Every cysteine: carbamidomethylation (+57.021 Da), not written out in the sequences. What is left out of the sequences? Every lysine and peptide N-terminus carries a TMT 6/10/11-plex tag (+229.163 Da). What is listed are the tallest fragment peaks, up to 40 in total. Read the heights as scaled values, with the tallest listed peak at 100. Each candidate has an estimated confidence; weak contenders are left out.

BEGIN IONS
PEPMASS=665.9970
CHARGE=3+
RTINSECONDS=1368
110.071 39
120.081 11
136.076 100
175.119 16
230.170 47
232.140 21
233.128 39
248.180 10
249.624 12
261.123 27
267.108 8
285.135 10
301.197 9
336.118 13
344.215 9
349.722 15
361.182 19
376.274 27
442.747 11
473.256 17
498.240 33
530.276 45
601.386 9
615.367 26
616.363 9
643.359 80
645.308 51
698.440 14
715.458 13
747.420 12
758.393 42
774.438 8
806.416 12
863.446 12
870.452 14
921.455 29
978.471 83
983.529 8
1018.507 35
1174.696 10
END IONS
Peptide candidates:
1. NEGLYGDPYLFHEGR - secure, 99%
Modified residues: only the fixed ones
Chemical formula: C88[13C]4H131N22[15N]O27
Calculated mass: 1994.9689 Da
Precursor error: +0.1 ppm
Share of listed intensity explained: 83%
Source protein: KIAA1217 (KIAA1217, A0A8V0XQ45)
Organism: Gallus gallus
Measured neutral mass: 1994.969 Da
Order not shown by the fragments: none
Assignments: y1 = 175.119; y2 = 232.140; y3 = 361.182; y4 = 498.240; y4(2+) = 249.624; y5 = 645.308; y6 = 758.393; y7 = 921.455; y8 = 1018.507; b1 = 344.215; b2 = 473.256; b3 = 530.276; b4 = 643.359; b5 = 806.416; b6 = 863.446; b7 = 978.471; a4 = 615.367; int PY-28 = 233.128; int PY = 261.123; int HE = 267.108; int FH = 285.135; int YGD = 336.118; H immonium = 110.071; F immonium = 120.081; Y immonium = 136.076; tag ion = 230.170

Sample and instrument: The origin of the sample is Gallus gallus. Recorded for this sample: strain: specific-pathogen-free chicken; material: bursa of Fabricius; fraction: 5. Enzymatic digestion was performed using trypsin. Fragmentation by HCD; spectra measured on Q Exactive Plus.